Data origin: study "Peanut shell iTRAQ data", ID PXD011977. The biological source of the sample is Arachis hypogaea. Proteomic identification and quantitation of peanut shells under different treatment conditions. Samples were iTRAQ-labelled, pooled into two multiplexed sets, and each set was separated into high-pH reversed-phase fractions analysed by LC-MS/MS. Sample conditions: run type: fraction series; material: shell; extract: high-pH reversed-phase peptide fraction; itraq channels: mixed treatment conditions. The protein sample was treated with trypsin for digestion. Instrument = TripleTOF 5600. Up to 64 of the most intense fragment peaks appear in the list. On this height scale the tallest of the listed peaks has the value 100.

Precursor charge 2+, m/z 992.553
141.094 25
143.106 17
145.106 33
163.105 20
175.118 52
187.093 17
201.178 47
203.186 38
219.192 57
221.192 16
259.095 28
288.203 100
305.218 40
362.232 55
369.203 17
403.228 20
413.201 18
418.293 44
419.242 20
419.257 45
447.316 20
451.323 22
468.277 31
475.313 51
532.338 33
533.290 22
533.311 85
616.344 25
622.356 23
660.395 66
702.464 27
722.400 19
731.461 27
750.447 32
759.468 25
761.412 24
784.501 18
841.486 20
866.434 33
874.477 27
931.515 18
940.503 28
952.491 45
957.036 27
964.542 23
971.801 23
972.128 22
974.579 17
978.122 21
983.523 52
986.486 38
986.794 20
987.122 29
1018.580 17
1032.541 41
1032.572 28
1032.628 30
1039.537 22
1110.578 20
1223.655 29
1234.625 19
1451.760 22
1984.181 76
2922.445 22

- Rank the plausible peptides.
  1. [iTRAQ8plex]-GLFQSDSALLDSVATR, probability 0.99

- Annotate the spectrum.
  175.118,y1
533.311,y5
761.412,y7
1032.572,y10
1234.625,y12
362.232,b1
475.313,b2
750.447,b4
952.491,b6
1039.537,b7
1110.578,b8
1223.655,b9
1451.760,b11
447.316,a2
983.523,parent-H2O++

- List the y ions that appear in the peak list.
  y1, y5, y7, y10 and y12.